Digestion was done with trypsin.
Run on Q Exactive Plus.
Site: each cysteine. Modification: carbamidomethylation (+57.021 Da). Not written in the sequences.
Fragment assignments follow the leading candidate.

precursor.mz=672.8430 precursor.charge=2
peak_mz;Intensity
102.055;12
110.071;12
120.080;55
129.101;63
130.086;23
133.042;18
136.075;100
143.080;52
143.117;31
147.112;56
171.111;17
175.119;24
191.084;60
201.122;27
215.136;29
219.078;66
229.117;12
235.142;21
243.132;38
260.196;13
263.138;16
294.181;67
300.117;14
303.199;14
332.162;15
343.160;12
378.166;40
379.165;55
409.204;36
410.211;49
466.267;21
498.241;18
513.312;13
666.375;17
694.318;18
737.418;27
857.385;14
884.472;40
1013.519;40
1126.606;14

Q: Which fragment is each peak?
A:
147.112,y1
303.199,y3
466.267,y4
666.375,y6
737.418,y7
884.472,y8
1013.519,y9
1126.606,y10
219.078,b2
332.162,b3
129.101,y1-H2O
130.086,y1-NH3
191.084,a2
201.122,SI internal
215.136,IE-CO internal
243.132,IE internal
102.055,imm. E
120.080,imm. F
136.075,imm. Y

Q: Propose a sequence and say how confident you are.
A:
- SMIEFASIYGVK (90%)

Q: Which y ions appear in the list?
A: y1, y3, y4, y6, y7, y8, y9 and y10.

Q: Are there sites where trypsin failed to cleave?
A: No.

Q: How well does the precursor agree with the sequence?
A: From the calculated m/z, 672.8470, an error of -6.0 ppm follows.

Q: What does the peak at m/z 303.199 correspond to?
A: Ion y3 is the peak at m/z 303.199: the last 3 residues (GVK), charge 1+.